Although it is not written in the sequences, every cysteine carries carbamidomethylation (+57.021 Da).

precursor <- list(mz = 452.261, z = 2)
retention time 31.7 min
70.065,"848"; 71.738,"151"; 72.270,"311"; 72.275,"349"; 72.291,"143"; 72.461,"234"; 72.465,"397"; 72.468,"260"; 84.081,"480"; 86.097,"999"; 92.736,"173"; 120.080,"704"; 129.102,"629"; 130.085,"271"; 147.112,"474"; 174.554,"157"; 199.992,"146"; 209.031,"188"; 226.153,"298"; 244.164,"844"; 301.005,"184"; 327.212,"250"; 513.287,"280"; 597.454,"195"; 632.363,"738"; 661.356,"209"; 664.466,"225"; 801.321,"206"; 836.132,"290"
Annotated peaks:
mz,ion
147.112,y1 +K
244.164,y2 +P
327.212,b3 +RAV
513.287,b4 +W
129.102,y1-H2O
130.085,y1-NH3
226.153,y2-H2O
70.065,imm P
84.081,imm K-NH3
120.080,imm F
Best candidate: RAVWFPK
How sure: 95%
PTMs: none; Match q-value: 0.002; From protein: Radical SAM (Modular protein) (NITMOv2_0404, A0A0K2G7C9); Residues: 43-49; Protein's organism: Nitrospira moscoviensis

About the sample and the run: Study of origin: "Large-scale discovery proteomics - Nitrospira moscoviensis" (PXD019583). This sample is of Nitrospira moscoviensis origin. Sample conditions: run type: fraction series; strain: M-1; genome: NZ_CP011801.1; material: cells; medium: NOB mineral salts medium with nitrite; setting: membrane bioreactor, steady state; extract: soluble protein fraction, high pH reversed-phase fractionated; fraction: high pH fraction 7. The digest was prepared with trypsin. What were the spectra measured on? Q Exactive.